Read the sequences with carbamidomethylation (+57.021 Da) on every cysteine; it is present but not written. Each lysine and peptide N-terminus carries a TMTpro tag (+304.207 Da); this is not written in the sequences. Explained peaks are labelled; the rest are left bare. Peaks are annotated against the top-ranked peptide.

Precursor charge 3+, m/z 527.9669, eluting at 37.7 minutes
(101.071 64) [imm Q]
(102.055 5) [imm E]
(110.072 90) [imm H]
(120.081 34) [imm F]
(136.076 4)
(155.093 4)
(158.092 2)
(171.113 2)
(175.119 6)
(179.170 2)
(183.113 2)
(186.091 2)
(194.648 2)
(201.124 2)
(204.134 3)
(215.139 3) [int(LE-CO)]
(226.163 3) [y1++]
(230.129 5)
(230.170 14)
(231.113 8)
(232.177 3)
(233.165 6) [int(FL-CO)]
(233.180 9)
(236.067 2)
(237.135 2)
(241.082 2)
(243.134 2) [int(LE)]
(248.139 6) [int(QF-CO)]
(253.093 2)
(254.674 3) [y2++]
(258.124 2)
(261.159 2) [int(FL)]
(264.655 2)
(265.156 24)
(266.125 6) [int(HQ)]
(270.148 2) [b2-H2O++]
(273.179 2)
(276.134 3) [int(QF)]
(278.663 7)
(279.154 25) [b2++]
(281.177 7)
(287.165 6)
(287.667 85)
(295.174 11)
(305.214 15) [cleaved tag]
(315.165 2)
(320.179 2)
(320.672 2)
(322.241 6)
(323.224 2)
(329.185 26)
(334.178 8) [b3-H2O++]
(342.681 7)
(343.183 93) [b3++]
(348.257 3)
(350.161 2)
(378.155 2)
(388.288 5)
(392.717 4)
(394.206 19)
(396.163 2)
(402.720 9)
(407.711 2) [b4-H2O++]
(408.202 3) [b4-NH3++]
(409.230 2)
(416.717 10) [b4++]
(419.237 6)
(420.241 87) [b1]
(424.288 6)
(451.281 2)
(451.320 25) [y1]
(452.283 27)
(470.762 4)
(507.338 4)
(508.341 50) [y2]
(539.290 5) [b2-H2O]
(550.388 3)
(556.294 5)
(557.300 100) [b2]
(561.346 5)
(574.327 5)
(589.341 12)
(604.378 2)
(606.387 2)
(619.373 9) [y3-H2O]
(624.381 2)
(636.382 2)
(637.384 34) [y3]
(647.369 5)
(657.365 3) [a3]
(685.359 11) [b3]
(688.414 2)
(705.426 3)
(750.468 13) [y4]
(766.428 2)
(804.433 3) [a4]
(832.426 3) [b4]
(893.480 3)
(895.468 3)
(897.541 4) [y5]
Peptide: DHQFLEGK
Reliability: 0.99
Modifications: only the fixed ones
Elemental formula: C59[13C]14H114N14[15N]4O20
Calculated mass: 1580.8808 Da
Explained intensity: 64%
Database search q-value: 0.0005
Protein match: NudC domain-containing protein 1 (NUDCD1, Q96RS6)
Position in protein: 317-324
Taxon: Homo sapiens
Precursor neutral mass: 1580.879 Da
Residues whose order the peaks leave open: none

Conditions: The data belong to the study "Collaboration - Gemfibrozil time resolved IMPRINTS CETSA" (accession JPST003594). The sample was taken from Homo sapiens. The sample: strain: PC3; fraction: 8. Enzymatic digestion was performed using trypsin. Precursors were fragmented using HCD; instrument: Q Exactive.